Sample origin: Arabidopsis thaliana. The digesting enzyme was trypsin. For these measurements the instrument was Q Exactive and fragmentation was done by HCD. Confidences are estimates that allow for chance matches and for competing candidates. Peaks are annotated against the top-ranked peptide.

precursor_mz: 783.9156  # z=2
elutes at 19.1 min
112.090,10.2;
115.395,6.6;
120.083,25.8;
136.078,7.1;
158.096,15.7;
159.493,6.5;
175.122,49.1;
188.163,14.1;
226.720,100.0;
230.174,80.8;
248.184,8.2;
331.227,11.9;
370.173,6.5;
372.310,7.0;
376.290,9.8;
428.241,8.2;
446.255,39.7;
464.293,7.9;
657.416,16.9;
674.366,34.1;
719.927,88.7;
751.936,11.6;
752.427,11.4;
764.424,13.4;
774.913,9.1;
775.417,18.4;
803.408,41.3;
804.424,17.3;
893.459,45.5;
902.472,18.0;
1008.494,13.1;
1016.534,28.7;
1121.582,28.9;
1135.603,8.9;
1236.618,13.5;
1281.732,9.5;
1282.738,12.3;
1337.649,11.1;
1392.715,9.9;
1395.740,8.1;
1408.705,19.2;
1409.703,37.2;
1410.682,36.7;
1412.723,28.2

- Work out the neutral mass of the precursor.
  Subtract 1.00728 from the m/z and multiply the result by 2: 1565.817 Da.

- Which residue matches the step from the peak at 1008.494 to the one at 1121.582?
  The gap is 113.088, which matches leucine or isoleucine (L/I), residue mass 113.084.

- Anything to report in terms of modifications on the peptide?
  Affirmative: a TMT 6/10/11-plex tag on the N-terminus.

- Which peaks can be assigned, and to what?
  112.090	Imm-R-NH3
120.083	Imm-F
158.096	y1-NH3
175.122	y1
230.174	tag ion
331.227	b1
428.241	b2-H2O
446.255	b2
674.366	b4
764.424	y6
774.913	precursor-H2O(2+)
775.417	precursor-NH3(2+)
803.408	b5
804.424	b5 13C
893.459	y7
902.472	b6
1008.494	y8
1016.534	b7
1121.582	y9
1236.618	y10
1392.715	b10

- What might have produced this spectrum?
  (tmt)-TDIDEVNFQTR
Confidence: 99%

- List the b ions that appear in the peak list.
  b1, b2, b4, b5, b6, b7 and b10.

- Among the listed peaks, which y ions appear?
  y1, y6, y7, y8, y9 and y10.

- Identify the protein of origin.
  Telomere repeat-binding factor 1 (TRB1, Q8VWK4), residues 214 to 224 (shared; other genes: 2).

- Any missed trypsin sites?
  Zero.